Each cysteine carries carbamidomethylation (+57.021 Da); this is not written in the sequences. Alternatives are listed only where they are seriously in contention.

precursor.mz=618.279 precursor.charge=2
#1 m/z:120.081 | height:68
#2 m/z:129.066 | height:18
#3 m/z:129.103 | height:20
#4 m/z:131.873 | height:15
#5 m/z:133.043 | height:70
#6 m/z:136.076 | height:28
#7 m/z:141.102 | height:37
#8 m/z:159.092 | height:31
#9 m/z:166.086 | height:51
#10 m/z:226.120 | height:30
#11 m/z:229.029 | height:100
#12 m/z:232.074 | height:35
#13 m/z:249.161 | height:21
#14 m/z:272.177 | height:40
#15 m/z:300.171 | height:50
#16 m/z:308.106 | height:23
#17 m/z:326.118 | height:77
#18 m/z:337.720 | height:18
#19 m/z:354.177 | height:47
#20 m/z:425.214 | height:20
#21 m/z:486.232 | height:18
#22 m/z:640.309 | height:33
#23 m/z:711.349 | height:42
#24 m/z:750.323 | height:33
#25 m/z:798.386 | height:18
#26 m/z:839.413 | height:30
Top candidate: LWADPGAQACF, secure
Mods: only the fixed ones; Chemical formula: C56H78N14O16S; Matched intensity: 74%; Cleavages seen: 7 of 10; From protein: Guanine nucleotide-binding protein G(z) subunit alpha (GNAZ, P19086); Termini: one end was not made by the enzyme; Residues whose order the peaks leave open: L1-W2, A3-D4, P5-G6
Peaks accounted for:
326.118 y2
133.043 imm C(cam)
120.081 imm F
166.086 y1
300.171 b2
354.177 int PGAQ
711.349 b7
272.177 a2
232.074 int AC
750.323 y7
640.309 b6
159.092 imm W
839.413 b8
226.120 int PGA
308.106 y2-H2O
425.214 int PGAQA
486.232 b4
129.066 int GA

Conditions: This one is from Homo sapiens. 1% sarkosyl extraction of frontal cortex, 100,000g pellet, trypsin or Lys-N digestion, stable isotope labelled standards, label-free LC-MS/MS on Orbitrap. Sample details: material: frontal cortex; clinical group: Alzheimer's disease. The peptides result from digestion with trypsin. Which instrument and fragmentation? Orbitrap Eclipse and HCD.